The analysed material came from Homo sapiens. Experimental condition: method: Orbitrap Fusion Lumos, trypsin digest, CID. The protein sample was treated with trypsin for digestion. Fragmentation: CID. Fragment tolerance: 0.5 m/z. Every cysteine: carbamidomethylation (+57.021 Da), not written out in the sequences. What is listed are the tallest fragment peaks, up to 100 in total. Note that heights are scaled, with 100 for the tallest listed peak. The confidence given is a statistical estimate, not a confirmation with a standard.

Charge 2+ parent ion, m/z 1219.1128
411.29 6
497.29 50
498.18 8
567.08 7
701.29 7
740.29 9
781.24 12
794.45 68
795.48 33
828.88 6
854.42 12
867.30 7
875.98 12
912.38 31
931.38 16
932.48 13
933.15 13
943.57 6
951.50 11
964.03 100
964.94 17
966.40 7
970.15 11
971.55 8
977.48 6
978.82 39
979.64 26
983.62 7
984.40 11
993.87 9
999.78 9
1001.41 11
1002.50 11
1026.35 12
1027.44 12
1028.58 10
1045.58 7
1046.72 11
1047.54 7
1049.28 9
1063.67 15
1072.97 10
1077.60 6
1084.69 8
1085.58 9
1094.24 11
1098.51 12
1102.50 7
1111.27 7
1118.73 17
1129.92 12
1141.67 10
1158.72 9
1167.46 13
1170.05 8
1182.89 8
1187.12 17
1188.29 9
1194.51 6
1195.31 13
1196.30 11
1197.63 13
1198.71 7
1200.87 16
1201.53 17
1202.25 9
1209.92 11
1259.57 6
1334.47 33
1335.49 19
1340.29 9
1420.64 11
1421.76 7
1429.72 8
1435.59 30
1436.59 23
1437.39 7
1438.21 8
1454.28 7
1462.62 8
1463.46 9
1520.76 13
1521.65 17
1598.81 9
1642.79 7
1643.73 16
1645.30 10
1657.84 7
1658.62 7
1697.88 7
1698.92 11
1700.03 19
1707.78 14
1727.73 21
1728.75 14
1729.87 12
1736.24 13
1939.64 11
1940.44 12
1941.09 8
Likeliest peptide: SLWNAGTSVTCTLNHPSLPPQR as its M+1 isotope
Match probability: 0.70
Other possibilities: SLWN(deam)AGTSVTCTLNHPSLPPQR (0.05)
Matched peaks for the leading candidate: 497.29: y4, 498.18: y4 iso1, 794.45: y7, 795.48: y7 iso1, 931.38: y8, 933.15: y17++, 1027.44: y9-H2O, 1045.58: y9, 1118.73: y20++, 1141.67: y10-NH3, 1158.72: y10, 1209.92: prec-H2O++, 1259.57: y11, 1520.76: y13, 1642.79: b15